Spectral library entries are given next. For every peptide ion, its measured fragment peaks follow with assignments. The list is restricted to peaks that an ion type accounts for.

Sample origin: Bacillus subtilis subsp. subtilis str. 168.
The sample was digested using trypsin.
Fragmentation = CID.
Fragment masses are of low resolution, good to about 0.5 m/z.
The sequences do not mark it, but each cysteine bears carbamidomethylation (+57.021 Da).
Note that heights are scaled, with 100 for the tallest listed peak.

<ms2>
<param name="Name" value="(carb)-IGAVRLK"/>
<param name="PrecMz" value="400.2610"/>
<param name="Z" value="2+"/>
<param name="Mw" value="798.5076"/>
<mz>157.0 214.0 285.2 322.4 416.4 515.4 516.5 540.4 586.4 643.5 644.4 653.4</mz>
<intensity>10.6 15.6 15.3 36.7 14.5 34.5 6.4 3.9 9.3 100.0 20.7 8.4</intensity>
<assignment>"b1" "b2" "b3" "y6 2+" "y3" "y4" "y4 M+1" "b5" "y5" "y6" "y6 M+1" "b6"</assignment>
</ms2>
Probability: 0.85

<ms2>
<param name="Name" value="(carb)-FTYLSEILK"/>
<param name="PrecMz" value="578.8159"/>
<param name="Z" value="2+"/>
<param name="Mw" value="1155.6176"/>
<mz>292.1 373.5 437.3 455.3 502.3 550.5 551.5 568.4 569.9 589.5 655.4 702.6 865.7 897.6 966.5 1010.7</mz>
<intensity>2.9 2.0 4.9 6.3 7.8 2.9 1.1 7.6 100.0 14.7 4.6 13.9 11.2 3.1 5.3 7.4</intensity>
<assignment>"b2" "y3" "b3-H2O" "b3" "y4" "b4-H2O" "b4-H2O M+1" "b4" "p-H2O 2+" "y5" "b5" "y6" "y7" "b7" "y8" "b8"</assignment>
</ms2>
Probability: 0.85

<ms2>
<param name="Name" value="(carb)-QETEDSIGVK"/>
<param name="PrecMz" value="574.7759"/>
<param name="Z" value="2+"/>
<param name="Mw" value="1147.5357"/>
<mz>172.0 284.1 303.2 385.3 402.2 531.3 532.2 565.6 618.3 733.3 734.3 846.4 977.5</mz>
<intensity>3.4 5.1 10.1 4.7 3.2 26.5 6.9 100.0 8.1 7.9 3.4 4.2 9.5</intensity>
<assignment>"b1" "b2-NH3" "y3" "b3-NH3" "b3" "b4" "b4 M+1" "p-H2O 2+" "y6" "b6" "b6 M+1" "b7" "y9"</assignment>
</ms2>
Probability: 0.85